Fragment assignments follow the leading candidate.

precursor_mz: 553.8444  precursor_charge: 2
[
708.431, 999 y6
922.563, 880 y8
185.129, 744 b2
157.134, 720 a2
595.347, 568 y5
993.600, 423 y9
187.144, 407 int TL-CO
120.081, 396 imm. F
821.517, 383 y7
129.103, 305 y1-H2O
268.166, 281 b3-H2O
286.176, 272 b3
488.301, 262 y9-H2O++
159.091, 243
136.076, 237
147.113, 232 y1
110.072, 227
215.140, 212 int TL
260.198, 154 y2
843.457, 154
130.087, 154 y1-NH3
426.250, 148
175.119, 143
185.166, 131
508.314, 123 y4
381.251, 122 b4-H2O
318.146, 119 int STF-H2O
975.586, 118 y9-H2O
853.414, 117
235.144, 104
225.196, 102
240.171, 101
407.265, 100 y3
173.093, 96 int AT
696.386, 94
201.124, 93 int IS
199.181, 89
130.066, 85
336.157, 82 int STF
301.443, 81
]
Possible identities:
* IATLISTFLK 99%
Modifications: none | Monoisotopic mass: 1105.6747 Da | Explained intensity: 80% | Species: Danio rerio | Order taken from the database: none

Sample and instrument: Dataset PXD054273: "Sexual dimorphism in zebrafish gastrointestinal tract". The sample was taken from Danio rerio. The sample: material: gastrointestinal tract. The enzyme used for digestion was trypsin. Instrument = Q Exactive HF; fragmentation = HCD.